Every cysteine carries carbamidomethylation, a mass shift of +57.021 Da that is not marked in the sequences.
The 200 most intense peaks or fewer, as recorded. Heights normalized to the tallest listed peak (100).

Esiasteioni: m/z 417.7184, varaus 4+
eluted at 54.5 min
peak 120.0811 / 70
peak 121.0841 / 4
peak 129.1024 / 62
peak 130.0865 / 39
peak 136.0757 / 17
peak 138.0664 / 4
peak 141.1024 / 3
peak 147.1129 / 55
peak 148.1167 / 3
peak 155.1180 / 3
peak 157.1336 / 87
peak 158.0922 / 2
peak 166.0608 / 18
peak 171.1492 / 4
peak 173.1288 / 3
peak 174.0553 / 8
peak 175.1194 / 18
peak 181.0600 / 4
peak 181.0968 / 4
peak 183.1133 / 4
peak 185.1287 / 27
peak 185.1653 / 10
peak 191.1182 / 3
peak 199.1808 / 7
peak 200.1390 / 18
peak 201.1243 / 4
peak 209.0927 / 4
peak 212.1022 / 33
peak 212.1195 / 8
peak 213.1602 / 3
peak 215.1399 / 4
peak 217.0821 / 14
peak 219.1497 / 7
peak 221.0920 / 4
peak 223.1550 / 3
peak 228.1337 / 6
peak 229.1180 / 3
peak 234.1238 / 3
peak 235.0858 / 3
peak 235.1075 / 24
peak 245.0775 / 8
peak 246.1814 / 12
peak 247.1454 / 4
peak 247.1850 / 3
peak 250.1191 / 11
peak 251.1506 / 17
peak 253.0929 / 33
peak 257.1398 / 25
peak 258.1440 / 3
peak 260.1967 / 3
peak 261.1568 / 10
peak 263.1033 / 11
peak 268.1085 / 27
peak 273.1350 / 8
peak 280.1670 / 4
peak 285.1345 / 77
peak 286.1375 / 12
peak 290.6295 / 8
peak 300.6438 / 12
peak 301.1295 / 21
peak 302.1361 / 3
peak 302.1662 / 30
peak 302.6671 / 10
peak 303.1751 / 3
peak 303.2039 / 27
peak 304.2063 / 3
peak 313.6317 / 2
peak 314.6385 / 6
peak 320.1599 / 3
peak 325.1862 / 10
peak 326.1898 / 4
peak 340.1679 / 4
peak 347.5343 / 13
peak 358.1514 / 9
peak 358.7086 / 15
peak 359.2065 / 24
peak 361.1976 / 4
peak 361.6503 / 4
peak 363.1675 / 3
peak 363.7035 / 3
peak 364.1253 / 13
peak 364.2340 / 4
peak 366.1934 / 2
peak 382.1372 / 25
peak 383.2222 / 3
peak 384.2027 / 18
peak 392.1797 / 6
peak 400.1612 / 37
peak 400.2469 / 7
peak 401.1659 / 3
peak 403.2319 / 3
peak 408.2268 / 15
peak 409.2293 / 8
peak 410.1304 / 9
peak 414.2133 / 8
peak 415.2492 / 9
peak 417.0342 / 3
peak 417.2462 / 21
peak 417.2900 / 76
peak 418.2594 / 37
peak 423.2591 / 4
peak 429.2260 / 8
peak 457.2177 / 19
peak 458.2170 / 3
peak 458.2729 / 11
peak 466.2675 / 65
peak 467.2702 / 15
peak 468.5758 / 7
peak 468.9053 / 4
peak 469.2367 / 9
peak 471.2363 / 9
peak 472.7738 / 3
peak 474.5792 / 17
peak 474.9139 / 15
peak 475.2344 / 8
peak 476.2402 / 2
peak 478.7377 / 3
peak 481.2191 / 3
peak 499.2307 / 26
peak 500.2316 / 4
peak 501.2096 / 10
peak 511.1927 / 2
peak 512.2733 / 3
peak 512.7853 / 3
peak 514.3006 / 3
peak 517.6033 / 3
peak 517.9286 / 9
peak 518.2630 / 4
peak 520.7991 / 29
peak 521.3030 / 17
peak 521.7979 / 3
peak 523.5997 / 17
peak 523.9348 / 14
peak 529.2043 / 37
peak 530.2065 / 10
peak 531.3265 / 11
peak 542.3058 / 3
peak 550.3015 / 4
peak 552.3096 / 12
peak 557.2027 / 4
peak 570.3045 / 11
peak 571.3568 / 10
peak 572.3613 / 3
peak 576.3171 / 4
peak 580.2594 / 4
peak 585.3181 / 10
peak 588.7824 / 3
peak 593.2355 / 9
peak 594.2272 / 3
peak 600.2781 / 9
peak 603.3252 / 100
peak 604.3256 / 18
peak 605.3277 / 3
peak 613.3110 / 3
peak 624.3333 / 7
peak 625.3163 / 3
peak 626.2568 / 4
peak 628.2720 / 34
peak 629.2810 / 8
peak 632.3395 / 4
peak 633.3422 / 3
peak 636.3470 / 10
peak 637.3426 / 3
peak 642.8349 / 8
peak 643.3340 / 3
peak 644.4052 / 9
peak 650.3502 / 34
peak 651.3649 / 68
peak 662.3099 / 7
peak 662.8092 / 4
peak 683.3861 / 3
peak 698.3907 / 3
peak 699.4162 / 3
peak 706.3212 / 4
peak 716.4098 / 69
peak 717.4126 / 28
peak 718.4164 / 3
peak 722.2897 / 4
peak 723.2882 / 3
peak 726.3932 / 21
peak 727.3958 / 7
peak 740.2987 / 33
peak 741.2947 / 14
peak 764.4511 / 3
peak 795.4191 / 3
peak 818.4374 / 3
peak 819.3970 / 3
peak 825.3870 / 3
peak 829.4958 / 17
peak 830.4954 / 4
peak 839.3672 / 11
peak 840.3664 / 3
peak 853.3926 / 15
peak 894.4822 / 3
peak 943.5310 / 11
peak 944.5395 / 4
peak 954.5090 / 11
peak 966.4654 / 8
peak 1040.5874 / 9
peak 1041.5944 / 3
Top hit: VFHDEPNILHYGVK
Probability correct: 99%
Theoretical neutral mass: 1666.8467 Da
Matched intensity: 47%
Bond coverage: 13 of 13
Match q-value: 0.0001
From protein: Methionine aminopeptidase (map, A0A3G8M0G9)
Explained peaks: y5 603.3252, F immonium 120.0811, y6 716.4098, y4 466.2675, y1-H2O 129.1024, y1 147.1129, y1-NH3 130.0865, int. FHD 400.1612, int. FHDE 529.2043, b5 628.2720, y5^2 302.1662, y9^2 520.7991, y6 iso1 717.4126, y3 303.2039, b4 499.2307, int. HDE 382.1372, int. HYGV 457.2177, y5 iso1 604.3256, b3 384.2027, Y immonium 136.0757, y12^3 474.5792, y13^3 523.5997, y7 829.4958, y9^2 iso1 521.3030, y6^2 358.7086, y4 iso1 467.2702, y12^3 iso1 474.9139, y13^3 iso1 523.9348, y9^3 347.5343, int. HDE-H2O 364.1253, y2 246.1814, b4^2 250.1191, y8 943.5310, b7 839.3672, y10^2 585.3181, int. PNI 325.1862, int. FHDE iso1 530.2065, y5^2 iso1 302.6671, a4 471.2363, y7^2 415.2492, a5 600.2781, int. HYG 358.1514, y9 1040.5874, y11^2 642.8349, int. LHY 414.2133, b5 iso1 629.2810, a2 219.1497, b5^2 314.6385, y10-H2O^2 576.3171, F immonium iso1 121.0841, b4 iso1 500.2316, y7 iso1 830.4954, int. ILH 364.2340, int. PNI iso1 326.1898, y8 iso1 944.5395, b2 247.1454, y11^2 iso1 643.3340, b4-H2O 481.2191, y2 iso1 247.1850, y5 iso2 605.3277, int. FHD iso1 401.1659, y1 iso1 148.1167, b7 iso1 840.3664, y6 iso2 718.4164, y3 iso1 304.2063, int. YGV 320.1599, b6^2 363.1675, y9 iso1 1041.5944, int. HYGV iso1 458.2170, b3-H2O 366.1934

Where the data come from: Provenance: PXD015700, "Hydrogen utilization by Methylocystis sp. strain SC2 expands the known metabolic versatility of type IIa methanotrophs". Source organism: Methylocystis hydrogenophila. Sample details: strain: SC2; material: cells. Peptides were produced with trypsin as the protease. The instrument was Q Exactive.